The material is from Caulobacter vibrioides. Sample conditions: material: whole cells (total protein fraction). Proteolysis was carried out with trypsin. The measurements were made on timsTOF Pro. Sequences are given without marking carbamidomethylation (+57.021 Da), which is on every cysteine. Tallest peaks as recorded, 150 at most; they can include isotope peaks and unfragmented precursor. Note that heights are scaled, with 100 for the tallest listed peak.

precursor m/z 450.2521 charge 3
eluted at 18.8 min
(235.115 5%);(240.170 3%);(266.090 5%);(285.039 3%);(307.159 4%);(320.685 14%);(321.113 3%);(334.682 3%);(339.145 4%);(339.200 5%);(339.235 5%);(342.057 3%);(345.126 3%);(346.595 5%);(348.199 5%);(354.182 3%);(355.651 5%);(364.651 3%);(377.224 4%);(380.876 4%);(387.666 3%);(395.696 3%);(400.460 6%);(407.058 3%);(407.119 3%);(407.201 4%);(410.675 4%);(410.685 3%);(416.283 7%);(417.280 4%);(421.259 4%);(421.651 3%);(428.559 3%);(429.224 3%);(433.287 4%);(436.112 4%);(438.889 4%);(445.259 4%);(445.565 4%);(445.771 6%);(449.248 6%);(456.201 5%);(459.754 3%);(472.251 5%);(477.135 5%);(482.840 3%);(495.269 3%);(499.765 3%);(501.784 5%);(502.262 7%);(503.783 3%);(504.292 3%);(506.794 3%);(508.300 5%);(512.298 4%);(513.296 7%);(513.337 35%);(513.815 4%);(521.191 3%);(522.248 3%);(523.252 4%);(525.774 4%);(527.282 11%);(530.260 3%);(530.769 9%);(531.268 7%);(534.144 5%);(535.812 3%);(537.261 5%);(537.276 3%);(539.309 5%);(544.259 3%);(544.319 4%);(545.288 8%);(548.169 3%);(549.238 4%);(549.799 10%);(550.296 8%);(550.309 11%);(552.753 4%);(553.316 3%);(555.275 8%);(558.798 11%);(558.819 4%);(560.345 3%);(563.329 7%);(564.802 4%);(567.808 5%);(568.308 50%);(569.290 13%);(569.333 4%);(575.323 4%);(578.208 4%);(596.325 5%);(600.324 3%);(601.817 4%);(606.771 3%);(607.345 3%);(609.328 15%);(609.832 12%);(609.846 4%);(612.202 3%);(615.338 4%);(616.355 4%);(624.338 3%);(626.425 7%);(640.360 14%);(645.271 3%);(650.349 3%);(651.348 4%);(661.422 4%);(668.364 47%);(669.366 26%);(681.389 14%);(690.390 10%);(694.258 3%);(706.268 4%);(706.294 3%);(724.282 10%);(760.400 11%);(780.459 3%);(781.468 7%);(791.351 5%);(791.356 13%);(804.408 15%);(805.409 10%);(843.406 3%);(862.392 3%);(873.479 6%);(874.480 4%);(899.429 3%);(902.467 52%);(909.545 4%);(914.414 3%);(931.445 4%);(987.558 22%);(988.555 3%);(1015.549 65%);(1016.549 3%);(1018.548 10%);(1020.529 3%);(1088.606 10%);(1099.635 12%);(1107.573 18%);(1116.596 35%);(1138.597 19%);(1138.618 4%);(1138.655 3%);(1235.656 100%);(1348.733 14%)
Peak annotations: y5 at 568.31 | y6 +I at 681.39 | y7 +V at 780.46 | y9++ +DK at 512.30 | y10 +D at 1138.62 | y11 +P at 1235.66 | b5 at 569.29 | b6 +V at 668.36 | b6++ at 334.68 | b9 +IPH at 1015.55 | b11++ +LT at 615.34 | y8-H2O++ at 445.77 | y9-NH3++ at 503.78 | y11-H2O++ at 609.33 | b6-H2O at 650.35 | b9-NH3++ at 499.77 | a6 at 640.36 | a9 at 987.56 | precursor at 1348.73 | internal IPH at 348.20 | internal PHLT at 449.25 | internal PDDKV at 555.28 | y11-H2O++ 13C at 609.83 | b6 13C at 669.37 | a9 13C at 988.56 | b9 13C at 1016.55
Shortlist:
1. LPDDKVIPHLTT: 99%
PTMs: none
Formula: C61H101N15O19
Monoisotopic mass: 1347.7398 Da
Share of listed intensity explained: 38%
Backbone bonds with an ion: 8 of 11
Cleavage: one end was not made by the enzyme
Stretches of unproven order: D4-K5, P8-H9, L10-T11